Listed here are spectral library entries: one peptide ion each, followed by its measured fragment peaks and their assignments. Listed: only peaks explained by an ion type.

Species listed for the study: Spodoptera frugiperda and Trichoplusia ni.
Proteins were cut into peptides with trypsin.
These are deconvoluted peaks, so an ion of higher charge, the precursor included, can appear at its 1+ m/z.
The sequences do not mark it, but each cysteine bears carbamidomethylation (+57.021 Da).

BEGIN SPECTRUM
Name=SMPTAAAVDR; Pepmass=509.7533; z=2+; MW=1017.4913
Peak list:
143.082  18 (internal-AA)
171.113  11 (internal-AV)
175.119  9 (y1)
181.098  3 (internal-PT-18)
191.085  19 (a2)
199.108  4 (internal-PT)
219.080  2 (b2)
460.250  9 (y4)
531.290  12 (y5)
602.325  28 (y6)
703.376  34 (y7)
782.425  4 (y8-18)
800.424  100 (y8)
END SPECTRUM
Assignment confidence: 0.99

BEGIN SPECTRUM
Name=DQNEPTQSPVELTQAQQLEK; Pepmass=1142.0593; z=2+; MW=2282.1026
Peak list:
147.112  2 (y1)
216.099  4 (a2)
226.082  3 (b2-18)
244.093  32 (b2)
309.157  4 (internal-PTQ-18)
326.169  3 (internal-PVE)
327.168  4 (internal-PTQ)
341.109  4 (b3-17)
358.137  14 (b3)
414.200  12 (internal-PTQS)
459.184  3 (a4)
487.178  13 (b4)
500.271  4 (y4-17)
517.302  5 (y4)
645.353  6 (y5)
716.399  20 (y6)
844.456  10 (y7)
898.964  5 (y16^2)
900.374  5 (b8)
945.501  28 (y8)
1058.585  10 (y9)
1187.628  23 (y10)
1286.704  3 (y11)
1383.749  100 (y12)
1470.794  23 (y13)
1796.944  14 (y16)
END SPECTRUM
Assignment confidence: 0.99

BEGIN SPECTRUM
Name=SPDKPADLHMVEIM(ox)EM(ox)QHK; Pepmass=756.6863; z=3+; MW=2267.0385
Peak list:
129.102  24 (y1-18)
147.113  5 (y1)
157.097  26 (a2)
185.091  10 (b2)
213.086  7 (internal-PD)
244.129  9 (internal-DK)
251.148  11 (internal-LH)
282.111  7 (b3-18)
284.125  7 (internal-PAD)
284.172  9 (y2)
300.119  26 (b3)
341.183  24 (internal-PDK)
428.213  28 (b4)
534.265  9 (internal-PADLH)
660.823  13 (b12^2)
711.330  37 (b7)
771.343  11 (y6-64)
824.420  48 (b8)
884.432  10 (y7-64)
920.922  64 (y15^2)
948.421  9 (y7)
961.475  100 (b9)
1013.474  26 (y8-64)
1077.469  20 (y8)
1092.519  37 (b10)
1112.538  46 (y9-64)
1176.532  14 (y9)
1776.843  62 (y15-64)
END SPECTRUM
Assignment confidence: 0.99